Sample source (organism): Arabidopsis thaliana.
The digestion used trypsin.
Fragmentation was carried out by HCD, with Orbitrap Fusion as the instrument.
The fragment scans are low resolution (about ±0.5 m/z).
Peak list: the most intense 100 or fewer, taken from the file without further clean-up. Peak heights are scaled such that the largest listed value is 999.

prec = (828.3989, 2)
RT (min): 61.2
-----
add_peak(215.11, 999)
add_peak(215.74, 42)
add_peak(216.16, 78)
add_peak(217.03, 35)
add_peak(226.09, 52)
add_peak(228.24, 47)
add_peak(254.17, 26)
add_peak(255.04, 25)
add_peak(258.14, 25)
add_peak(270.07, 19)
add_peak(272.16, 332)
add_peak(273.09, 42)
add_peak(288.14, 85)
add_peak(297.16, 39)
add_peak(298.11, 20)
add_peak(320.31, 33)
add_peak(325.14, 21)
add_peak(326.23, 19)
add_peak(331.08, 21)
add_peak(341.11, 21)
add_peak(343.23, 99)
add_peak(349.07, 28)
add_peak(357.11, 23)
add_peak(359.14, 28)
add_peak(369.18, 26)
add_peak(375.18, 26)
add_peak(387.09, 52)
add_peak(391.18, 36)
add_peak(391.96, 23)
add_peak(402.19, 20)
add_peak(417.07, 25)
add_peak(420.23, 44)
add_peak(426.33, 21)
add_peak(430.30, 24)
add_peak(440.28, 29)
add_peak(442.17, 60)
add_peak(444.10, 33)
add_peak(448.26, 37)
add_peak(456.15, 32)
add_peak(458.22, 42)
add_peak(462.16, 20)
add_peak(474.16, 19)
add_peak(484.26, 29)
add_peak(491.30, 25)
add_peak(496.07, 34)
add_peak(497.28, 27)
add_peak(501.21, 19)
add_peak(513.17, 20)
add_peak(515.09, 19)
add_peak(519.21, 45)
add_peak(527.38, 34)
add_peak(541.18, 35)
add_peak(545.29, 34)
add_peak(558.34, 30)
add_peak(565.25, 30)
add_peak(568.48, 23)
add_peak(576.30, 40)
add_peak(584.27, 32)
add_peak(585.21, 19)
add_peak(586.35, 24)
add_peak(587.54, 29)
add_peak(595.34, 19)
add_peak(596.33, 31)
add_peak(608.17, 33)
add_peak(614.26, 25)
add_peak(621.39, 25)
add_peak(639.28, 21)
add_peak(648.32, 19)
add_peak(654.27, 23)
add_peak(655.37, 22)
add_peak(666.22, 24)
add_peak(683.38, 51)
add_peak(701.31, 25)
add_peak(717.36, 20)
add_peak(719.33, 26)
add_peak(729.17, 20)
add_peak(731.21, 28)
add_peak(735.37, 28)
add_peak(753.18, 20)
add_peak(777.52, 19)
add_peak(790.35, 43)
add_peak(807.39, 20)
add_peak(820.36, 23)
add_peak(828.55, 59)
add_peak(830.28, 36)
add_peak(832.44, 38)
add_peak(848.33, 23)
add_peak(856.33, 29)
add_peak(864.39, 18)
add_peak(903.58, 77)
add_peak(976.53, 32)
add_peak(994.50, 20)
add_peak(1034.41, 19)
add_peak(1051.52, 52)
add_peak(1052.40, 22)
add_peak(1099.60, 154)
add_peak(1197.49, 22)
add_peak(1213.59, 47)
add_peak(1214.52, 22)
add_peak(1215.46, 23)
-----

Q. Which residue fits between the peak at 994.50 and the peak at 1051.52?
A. The residue mass of glycine (G) is 57.02, which matches the gap of 57.02.

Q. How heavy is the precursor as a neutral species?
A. M = (m/z − 1.00728) × 2 = 1654.783 Da.

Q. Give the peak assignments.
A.
y2 215.11
y3 272.16
y4 343.23
y5 442.17
y9 790.35
b3 258.14
b4 387.09
b5 458.22
b6 545.29
b8 719.33
b11 994.50
b12 1051.52
b13 1214.52
y3-18 254.17
y4-18 325.14
b4-18 369.18
b5-18 440.28
b7-18 614.26
b8-18 701.31
b9-18 848.33
a4 359.14
a5 430.30
b12 M+1 1052.40

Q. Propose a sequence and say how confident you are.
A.
1. AVSEASSSFGAGYVAGPV [very strong, 99%]

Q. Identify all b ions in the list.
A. b3, b4, b5, b6, b8, b11, b12 and b13.

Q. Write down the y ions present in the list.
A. y2, y3, y4, y5 and y9.

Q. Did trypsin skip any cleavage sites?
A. Count: 0.

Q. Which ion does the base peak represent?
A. You are looking at y2 at m/z 215.11, which corresponds to the last 2 residues (PV), charge 1+.